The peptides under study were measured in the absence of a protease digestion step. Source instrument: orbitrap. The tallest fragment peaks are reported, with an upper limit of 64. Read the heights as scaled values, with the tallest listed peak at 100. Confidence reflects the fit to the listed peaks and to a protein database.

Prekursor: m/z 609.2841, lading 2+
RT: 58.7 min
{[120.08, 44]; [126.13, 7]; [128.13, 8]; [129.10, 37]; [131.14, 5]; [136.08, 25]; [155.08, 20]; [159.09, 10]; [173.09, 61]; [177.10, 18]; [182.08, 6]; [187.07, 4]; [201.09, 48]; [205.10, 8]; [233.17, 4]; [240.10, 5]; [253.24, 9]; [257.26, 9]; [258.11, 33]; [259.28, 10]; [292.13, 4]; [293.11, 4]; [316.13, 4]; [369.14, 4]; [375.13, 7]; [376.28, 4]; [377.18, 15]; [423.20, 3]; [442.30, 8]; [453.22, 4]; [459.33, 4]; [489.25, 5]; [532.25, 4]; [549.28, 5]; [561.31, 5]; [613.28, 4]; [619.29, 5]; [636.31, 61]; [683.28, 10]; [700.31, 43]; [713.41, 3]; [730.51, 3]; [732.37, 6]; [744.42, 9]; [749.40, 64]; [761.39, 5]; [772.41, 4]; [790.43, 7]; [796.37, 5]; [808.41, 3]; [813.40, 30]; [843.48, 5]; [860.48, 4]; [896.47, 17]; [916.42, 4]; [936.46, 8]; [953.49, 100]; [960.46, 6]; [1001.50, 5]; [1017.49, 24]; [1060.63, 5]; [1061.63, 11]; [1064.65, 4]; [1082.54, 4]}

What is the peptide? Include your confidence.
- AEGFISRM(+15.99)QY: almost certain

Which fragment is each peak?
ion	m/z
F immonium	120.08
Y immonium	136.08
a2	173.09
y1	182.08
b2	201.09
b3-H2O	240.10
b3	258.11
y2-H2O	292.13
y2-NH3	293.11
y4-CH4SO	549.28
y4	613.28
y5-CH4SO	636.31
y5-NH3	683.28
y5	700.31
y6-CH4SO	749.40
b7	761.39
y6-NH3	796.37
y6	813.40
y7-CH4SO	896.47
y8-CH4SO	953.49
y7	960.46
y8	1017.49
y9-CH4SO	1082.54